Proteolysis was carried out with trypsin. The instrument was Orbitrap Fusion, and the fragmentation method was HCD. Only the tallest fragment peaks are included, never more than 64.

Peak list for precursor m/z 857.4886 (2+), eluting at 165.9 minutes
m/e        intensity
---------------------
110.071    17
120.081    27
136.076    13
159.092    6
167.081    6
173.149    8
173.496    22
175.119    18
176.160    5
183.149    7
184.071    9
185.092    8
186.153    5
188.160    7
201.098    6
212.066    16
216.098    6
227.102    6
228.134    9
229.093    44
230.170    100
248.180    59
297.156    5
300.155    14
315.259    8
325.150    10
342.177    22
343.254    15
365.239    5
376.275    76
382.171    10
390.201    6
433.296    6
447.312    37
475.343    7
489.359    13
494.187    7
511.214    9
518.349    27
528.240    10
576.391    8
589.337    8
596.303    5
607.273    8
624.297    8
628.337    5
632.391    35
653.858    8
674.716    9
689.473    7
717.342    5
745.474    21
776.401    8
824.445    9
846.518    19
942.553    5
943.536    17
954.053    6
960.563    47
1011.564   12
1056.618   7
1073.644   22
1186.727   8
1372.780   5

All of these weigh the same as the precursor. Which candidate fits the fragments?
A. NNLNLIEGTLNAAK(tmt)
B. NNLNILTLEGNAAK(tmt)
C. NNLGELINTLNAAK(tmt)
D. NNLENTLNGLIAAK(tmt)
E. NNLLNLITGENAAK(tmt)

Choice C, NNLGELINTLNAAK(tmt).

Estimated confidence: 99%
Identified fragments: 201.10 [a2] | 212.07 [b2-NH3] | 216.10 [internal-NT] | 228.13 [internal-NL] | 229.09 [b2] | 230.17 [intact tag] | 300.16 [internal-LGE] | 325.15 [b3-NH3] | 342.18 [b3] | 376.28 [y1] | 382.17 [b4-NH3] | 447.31 [y2] | 511.21 [b5-NH3] | 518.35 [y3] | 528.24 [b5] | 624.30 [b6-NH3] | 632.39 [y4] | 745.47 [y5] | 846.52 [y6] | 942.55 [y7-H2O] | 943.54 [y7-NH3] | 960.56 [y7] | 1056.62 [y8-NH3] | 1073.64 [y8] | 1186.73 [y9] | 1372.78 [y11]